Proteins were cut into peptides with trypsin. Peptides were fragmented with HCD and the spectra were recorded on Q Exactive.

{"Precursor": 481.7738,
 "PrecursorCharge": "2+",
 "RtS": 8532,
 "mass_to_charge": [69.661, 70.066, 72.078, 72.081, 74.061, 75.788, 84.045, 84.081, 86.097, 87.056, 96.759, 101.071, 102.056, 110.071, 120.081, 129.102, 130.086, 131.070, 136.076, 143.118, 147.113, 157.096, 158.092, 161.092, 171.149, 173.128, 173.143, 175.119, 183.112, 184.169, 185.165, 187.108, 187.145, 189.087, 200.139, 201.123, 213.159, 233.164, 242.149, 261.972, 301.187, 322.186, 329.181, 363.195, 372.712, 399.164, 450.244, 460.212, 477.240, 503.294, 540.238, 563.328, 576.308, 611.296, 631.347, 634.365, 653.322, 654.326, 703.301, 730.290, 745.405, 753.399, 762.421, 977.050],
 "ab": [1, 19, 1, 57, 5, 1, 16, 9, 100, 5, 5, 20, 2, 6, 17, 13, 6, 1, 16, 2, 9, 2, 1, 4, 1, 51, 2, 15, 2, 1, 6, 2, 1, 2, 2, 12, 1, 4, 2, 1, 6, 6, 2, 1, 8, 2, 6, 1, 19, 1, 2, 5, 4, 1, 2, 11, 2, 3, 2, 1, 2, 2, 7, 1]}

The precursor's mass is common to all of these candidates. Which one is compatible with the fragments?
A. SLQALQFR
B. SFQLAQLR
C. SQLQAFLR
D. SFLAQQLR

SLQALQFR, listed as A. Count the b and y ions that match: 8 for A, 1 for B, 3 for C and 1 for D.

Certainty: high
Labelled peaks:
imm L/I: 86.10
a2: 173.13
imm Q: 101.07
imm F: 120.08
imm Q-NH3: 84.05
y1: 175.12
b2: 201.12
y5: 634.37
y6: 762.42
a3: 301.19
y3: 450.24
y2: 322.19
y4: 563.33
internal-LQ: 242.15
b3: 329.18
b2-H2O: 183.11
y1-NH3: 158.09
Likely co-fragmented peptide: SSIHDIVLVGGSTR [z=3] - y3 363.20, y5 477.24, b5 540.24, y6 576.31, b6 653.32